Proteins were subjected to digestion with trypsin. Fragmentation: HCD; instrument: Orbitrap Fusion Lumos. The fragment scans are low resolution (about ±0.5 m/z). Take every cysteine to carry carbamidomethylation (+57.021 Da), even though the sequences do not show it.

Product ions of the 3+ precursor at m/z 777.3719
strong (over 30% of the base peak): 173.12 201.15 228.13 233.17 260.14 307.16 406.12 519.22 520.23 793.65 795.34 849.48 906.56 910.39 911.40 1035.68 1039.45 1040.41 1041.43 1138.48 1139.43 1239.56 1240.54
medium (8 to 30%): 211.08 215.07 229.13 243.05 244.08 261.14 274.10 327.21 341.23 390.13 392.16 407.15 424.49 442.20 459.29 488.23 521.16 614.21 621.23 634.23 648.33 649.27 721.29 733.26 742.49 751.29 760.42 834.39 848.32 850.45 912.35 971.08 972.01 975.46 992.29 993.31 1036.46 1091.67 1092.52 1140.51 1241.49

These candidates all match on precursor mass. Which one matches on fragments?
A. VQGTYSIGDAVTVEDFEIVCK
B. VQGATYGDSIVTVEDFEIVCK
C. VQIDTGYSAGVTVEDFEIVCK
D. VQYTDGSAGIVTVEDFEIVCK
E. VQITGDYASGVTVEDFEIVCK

VQITGDYASGVTVEDFEIVCK, option E. Matching b and y ions: 15 for A, 14 for B, 16 for C, 16 for D and 18 for E.

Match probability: 0.90
Peak identities: y2 at 307.16; y3 at 406.12; y4 at 519.22; y4(2+) at 260.14; y5 at 648.33; y6 at 795.34; y7 at 910.39; y8 at 1039.45; y9 at 1138.48; y10 at 1239.56; b2 at 228.13; b3 at 341.23; b4 at 442.20; b6 at 614.21; b8 at 848.32; b10 at 992.29; b17(2+) at 906.56; b2-17 at 211.08; y3 iso1 at 407.15; y7 iso1 at 911.40; b10 iso1 at 993.31; y8 iso1 at 1040.41; y9 iso1 at 1139.43; y10 iso1 at 1240.54